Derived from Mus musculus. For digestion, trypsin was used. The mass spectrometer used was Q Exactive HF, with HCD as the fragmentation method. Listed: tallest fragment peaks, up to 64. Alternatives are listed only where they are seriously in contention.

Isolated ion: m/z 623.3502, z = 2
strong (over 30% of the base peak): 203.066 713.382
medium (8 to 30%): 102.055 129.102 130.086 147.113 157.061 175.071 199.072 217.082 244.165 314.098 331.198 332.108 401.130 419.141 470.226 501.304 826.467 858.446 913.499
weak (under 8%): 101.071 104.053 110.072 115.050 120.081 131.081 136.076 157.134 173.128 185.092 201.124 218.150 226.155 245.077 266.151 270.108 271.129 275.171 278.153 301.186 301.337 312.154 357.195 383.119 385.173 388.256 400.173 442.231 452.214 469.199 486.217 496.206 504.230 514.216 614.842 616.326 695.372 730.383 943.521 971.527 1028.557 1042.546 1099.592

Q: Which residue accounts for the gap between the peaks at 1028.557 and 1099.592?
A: The gap is 71.035, which matches alanine (A), residue mass 71.037.

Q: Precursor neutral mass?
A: The calculation (m/z − 1.00728) × 2 returns 1244.686 Da.

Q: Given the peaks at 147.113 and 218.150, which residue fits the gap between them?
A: Gap 71.037: alanine (A), residue mass 71.037.

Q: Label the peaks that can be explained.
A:
147.113 → y1 +K
218.150 → y2 +A
275.171 → y3 +G
388.256 → y4 +L
185.092 → b2 +SP
730.383 → b6
858.446 → b7 +Q
971.527 → b8 +L
1028.557 → b9 +G
1099.592 → b10 +A
129.102 → y1-H2O
130.086 → y1-NH3
201.124 → y2-NH3
614.842 → p-NH3^2
101.071 → immonium Q
102.055 → immonium E
120.081 → immonium F

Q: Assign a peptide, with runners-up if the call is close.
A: SPERFLQLGAK
Match confidence: 0.99
Likely interfering peptide: SDESLPDGLSPK/2 at m/z 622.80, with b2 203.066, y2 244.165, y3 331.198, b3 332.108, b4 419.141, y5 501.304, y6 616.326, y7 713.382, y8 826.467, y9 913.499, y10 1042.546